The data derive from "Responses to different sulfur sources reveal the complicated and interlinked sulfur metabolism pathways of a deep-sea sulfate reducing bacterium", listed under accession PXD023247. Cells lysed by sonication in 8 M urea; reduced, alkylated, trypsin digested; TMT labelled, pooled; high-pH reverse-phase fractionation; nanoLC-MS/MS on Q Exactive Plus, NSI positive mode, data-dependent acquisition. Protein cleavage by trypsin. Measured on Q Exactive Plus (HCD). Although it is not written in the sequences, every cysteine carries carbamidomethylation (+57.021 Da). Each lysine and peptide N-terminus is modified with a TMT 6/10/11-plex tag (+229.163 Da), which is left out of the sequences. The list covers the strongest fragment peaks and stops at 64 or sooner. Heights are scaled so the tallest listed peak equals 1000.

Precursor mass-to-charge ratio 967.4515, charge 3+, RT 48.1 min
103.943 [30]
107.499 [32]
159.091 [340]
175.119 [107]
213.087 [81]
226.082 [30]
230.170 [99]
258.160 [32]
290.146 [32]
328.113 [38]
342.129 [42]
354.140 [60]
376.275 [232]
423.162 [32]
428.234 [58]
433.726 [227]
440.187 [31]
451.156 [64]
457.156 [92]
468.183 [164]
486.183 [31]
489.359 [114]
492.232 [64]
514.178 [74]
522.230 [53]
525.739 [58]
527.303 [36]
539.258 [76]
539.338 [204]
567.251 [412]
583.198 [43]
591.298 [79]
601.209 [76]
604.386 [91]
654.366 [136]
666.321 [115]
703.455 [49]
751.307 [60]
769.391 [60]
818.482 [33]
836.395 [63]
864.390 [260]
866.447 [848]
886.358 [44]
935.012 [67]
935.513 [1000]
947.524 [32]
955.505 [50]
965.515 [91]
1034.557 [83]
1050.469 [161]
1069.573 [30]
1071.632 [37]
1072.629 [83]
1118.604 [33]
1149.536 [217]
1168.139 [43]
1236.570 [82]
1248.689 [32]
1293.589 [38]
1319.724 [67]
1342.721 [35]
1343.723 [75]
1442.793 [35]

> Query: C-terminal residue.
It is lysine (K).

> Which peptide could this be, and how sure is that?
SGCCGIWVSGPDEDWVPDDYK
Certainty: high

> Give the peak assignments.
159.091	imm W
213.087	int PD
230.170	whole tag
328.113	int PDD
342.129	int PDE
376.275	y(1)
433.726	y(5)^2+
457.156	int PDED
539.338	y(2)
654.366	y(3)
751.307	b(5)
769.391	y(4)
836.395	a(6)
864.390	b(6)
866.447	y(5)
965.515	y(6)
1050.469	b(7)
1149.536	b(8)
1236.570	b(9)
1293.589	b(10)

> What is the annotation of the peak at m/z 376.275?
You are looking at y(1) at m/z 376.275, which corresponds to the last residue (K), charge 1+.

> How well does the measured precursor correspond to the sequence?
The m/z calculates to 967.4472, so the error is +4.4 ppm.

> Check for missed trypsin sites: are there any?
There are none.